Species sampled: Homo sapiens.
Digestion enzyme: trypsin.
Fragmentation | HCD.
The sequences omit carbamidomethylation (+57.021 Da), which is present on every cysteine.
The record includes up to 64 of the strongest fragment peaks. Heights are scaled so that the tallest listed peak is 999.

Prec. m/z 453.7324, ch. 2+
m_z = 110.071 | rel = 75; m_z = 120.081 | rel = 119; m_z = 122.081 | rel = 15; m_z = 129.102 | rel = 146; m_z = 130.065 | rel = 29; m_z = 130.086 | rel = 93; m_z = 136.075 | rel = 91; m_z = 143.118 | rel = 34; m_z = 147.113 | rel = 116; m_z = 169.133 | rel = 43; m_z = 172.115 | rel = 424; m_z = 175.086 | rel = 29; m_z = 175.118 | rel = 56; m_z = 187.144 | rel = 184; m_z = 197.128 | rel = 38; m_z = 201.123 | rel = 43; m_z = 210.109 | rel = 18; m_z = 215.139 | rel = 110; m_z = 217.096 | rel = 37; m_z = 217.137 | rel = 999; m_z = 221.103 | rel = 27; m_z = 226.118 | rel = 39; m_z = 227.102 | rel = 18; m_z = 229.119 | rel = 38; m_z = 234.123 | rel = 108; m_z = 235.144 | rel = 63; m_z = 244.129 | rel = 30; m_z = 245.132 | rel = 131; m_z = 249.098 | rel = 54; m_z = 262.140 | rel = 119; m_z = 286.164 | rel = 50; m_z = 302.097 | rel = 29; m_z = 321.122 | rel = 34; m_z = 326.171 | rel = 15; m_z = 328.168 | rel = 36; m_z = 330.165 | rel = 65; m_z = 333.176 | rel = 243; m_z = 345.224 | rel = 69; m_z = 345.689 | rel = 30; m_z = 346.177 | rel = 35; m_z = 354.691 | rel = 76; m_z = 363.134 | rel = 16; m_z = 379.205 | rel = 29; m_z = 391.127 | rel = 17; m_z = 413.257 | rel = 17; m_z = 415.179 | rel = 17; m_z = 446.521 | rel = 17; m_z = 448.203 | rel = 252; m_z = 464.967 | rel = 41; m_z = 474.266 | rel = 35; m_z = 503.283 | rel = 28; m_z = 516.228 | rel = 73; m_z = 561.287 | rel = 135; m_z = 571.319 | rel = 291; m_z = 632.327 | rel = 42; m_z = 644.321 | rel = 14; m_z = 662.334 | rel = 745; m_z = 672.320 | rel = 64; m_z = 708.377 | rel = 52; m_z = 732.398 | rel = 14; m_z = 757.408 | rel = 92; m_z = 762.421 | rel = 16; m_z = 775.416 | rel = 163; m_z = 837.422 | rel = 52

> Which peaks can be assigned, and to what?
129.102 [y1-H2O], 130.086 [y1-NH3], 147.113 [y1], 187.144 [internal LT-CO], 197.128 [internal LT-H2O], 201.123 [internal ID-CO], 215.139 [internal LT], 217.137 [a2], 229.119 [internal ID], 244.129 [y2-H2O], 245.132 [b2], 262.140 [y2], 302.097 [internal DAD], 328.168 [b3-H2O], 330.165 [internal TID], 333.176 [y3], 346.177 [b3], 379.205 [y7-H2O^2], 415.179 [internal IDAD], 448.203 [y4], 561.287 [y5], 644.321 [y6-H2O], 662.334 [y6], 757.408 [y7-H2O], 775.416 [y7]

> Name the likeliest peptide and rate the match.
MLTIDADK, probability 99%

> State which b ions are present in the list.
b2 and b3.

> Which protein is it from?
Homeodomain-interacting protein kinase 1 (HIPK1, Q86Z02), residues 498 to 505 (other genes whose proteins hold it: 1).

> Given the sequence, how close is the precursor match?
The calculated value is m/z 453.7337, and the resulting error is -2.8 ppm.

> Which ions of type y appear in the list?
y1, y2, y3, y4, y5, y6 and y7.